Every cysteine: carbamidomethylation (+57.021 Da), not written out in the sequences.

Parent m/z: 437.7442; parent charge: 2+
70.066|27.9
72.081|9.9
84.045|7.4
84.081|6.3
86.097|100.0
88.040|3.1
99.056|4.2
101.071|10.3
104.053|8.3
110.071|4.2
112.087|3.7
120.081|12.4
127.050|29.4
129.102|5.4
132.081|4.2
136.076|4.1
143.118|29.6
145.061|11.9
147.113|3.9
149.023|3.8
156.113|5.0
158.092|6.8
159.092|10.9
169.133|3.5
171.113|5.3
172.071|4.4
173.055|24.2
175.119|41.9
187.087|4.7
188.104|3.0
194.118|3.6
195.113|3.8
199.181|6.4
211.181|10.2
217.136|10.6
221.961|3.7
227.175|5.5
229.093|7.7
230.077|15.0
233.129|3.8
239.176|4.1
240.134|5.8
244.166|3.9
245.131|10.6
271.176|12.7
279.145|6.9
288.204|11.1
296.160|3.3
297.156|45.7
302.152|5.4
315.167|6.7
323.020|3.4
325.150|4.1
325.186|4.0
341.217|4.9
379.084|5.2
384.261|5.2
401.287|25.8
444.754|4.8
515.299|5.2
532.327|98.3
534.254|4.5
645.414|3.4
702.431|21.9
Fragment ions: {"y1": 175.119, "y2": 288.204, "y3": 401.287, "y4": 532.327, "y5": 645.414, "y6": 702.431, "b2": 173.055, "b3": 230.077, "y1-17": 158.092, "y2-17": 271.176, "y3-17": 384.261, "y4-17": 515.299, "b4-18": 325.150, "a2": 145.061, "int GI-28": 143.118, "int GI": 171.113, "int LL-28": 199.181, "int IM-28": 217.136, "int LL": 227.175, "int IM": 245.131, "int GIM": 302.152, "imm. L/I": 86.097, "imm. D": 88.040, "imm. M": 104.053, "imm. R-17": 112.087}
Potential peptides: {"GDGIMLLR": "confident"}
Explained intensity: 61%
Backbone bonds with an ion: 6 of 7
Protein: Actin-related protein T3 (Actrt3, Q8BXF8)
Order not shown by the fragments: G1-D2

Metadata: Sample from Mus musculus. PDCD5 immunoprecipitation from testis; SDS-PAGE, in-gel reduction, alkylation and trypsin digestion; C18 StageTip cleanup; nano-LC on 25 cm C18 column, 30 min gradient; Q Exactive Plus, HCD, data-dependent acquisition. Enzymatic digestion was performed using trypsin. Which instrument? Q Exactive Plus. Charge deconvolution was applied to those fragments whose charge was readable.